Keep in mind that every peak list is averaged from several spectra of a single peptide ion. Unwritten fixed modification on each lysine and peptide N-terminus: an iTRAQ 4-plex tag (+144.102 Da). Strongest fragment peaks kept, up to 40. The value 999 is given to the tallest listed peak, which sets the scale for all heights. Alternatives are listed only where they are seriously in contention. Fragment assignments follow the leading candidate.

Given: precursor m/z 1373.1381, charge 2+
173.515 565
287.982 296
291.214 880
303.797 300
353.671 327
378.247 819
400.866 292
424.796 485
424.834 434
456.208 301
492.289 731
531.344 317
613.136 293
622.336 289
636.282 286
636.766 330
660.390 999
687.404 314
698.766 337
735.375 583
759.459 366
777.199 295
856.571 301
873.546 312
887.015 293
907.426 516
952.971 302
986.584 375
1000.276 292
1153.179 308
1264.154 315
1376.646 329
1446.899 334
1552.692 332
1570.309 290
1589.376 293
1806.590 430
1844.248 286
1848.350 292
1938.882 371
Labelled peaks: 291.214 y1 | 378.247 y2 | 492.289 y3 | 531.344 b2 | 660.390 b3 | 735.375 y5 | 759.459 b4 | 907.426 y7 | 986.584 b6
Possible sequences:
1) KNEVLNNS[Phospho]NNVEDGDNENSK | 90%
Modifications: phosphorylation on S8
Chemical formula: C99[13C]9H178N32[15N]3O46P
Calculated mass: 2744.2616 Da
Intensity explained: 35%
Protein: P-type sodium-transporting ATPase4 (ATP4, A0A143ZZK9)
Species: Plasmodium falciparum

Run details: The sample was prepared from Plasmodium falciparum. Tandem mass spectra were obtained by HCD.